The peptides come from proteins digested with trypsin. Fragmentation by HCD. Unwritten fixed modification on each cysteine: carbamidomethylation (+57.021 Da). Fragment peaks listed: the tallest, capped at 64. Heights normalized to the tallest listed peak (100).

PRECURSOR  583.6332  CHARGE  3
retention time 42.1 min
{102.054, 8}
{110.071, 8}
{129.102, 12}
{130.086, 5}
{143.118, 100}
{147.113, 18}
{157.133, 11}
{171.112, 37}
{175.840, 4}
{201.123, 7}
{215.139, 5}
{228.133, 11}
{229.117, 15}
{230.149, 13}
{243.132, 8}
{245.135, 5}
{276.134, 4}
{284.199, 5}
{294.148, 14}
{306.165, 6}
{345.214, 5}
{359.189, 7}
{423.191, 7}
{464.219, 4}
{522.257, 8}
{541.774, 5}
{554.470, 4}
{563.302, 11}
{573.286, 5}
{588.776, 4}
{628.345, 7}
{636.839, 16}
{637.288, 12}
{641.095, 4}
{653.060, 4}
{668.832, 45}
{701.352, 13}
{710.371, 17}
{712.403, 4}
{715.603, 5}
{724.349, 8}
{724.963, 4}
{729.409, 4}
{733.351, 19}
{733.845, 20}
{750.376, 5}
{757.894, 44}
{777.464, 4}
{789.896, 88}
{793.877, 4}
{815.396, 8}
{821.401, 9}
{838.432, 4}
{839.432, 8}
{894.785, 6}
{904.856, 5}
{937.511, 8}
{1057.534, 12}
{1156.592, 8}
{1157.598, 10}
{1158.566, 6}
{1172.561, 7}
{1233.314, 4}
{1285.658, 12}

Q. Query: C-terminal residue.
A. Lysine, i.e. K.

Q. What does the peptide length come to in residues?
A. 15 amino acid residues.

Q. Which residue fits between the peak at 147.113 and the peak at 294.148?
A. The gap amounts to 147.035; the matching residue is methionine (M) with oxidation at residue mass 147.035.

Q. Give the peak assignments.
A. 147.11 is y1 | 294.15 is y2 | 423.19 is y3 | 522.26 is y4 | 637.29 is y5 | 750.38 is y6 | 821.40 is y7 | 668.83 is y11^2 | 733.35 is y12^2 | 789.90 is y13^2 | 839.43 is y14^2 | 171.11 is b2 | 284.20 is b3 | 129.10 is y1-H2O | 130.09 is y1-NH3 | 230.15 is y2-CH4SO | 573.29 is y5-CH4SO | 701.35 is y12-CH4SO^2 | 724.35 is y12-H2O^2 | 757.89 is y13-CH4SO^2 | 143.12 is a2 | 201.12 is int LD-CO | 215.14 is int LE-CO | 229.12 is int LD | 243.13 is int LE | 102.05 is imm(E)

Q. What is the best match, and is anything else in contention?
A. AVLEPRDFALDVEM(ox)K, probability 0.99

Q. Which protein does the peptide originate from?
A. Fibulin-2 (FBLN2, P98095), residues 1147 to 1161.

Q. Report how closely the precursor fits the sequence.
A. The calculated m/z is 583.6344, so the error is -2.1 ppm.